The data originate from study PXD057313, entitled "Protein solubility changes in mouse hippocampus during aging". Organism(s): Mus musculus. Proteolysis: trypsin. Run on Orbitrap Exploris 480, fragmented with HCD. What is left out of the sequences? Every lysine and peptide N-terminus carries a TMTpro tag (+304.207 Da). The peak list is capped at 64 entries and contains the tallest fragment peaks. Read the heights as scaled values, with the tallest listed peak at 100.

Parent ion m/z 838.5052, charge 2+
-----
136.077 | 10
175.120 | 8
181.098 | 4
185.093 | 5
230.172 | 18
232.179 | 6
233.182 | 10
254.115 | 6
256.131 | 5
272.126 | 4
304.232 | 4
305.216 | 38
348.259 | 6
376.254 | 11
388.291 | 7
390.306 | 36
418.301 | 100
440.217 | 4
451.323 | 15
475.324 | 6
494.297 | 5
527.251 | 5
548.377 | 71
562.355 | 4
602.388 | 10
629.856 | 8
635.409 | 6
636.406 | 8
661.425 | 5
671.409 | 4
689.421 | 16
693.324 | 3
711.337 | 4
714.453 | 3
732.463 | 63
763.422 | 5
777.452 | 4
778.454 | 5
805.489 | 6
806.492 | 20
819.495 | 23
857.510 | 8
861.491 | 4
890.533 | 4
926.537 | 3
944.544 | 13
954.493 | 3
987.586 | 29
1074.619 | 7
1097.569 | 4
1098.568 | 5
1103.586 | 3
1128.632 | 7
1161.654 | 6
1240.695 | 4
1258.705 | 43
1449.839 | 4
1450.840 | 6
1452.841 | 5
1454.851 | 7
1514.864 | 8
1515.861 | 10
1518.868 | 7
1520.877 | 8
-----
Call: LPSSPASPSPK (0.99)
Modified residues: only the fixed ones
Elemental formula: C63[13C]14H128N14[15N]4O22
Monoisotopic mass: 1674.9802 Da
Protein: Band 4.1-like protein 1 (Epb41l1, Q9Z2H5)
Location: 538-548
Taxon: Mus musculus
Neutral mass: 1674.996 Da
Order not fixed by the main ion series: none
Interpreted peaks:
mz,ion
451.323,y1+
548.377,y2+
635.409,y3+
732.463,y4+
819.495,y5+
890.533,y6+
987.586,y7+
494.297,y7++
1074.619,y8+
1161.654,y9+
1258.705,y10+
629.856,y10++
418.301,b1+
602.388,b3+
689.421,b4+
857.510,b6+
944.544,b7+
1128.632,b9+
714.453,y4-H2O+
1240.695,y10-H2O+
671.409,b4-H2O+
926.537,b7-H2O+
390.306,a1+
661.425,a4+
185.093,internal PS
254.115,internal PSS-H2O
256.131,internal SPA
272.126,internal PSS
440.217,internal PSSPA
527.251,internal PSSPAS
305.216,tag ion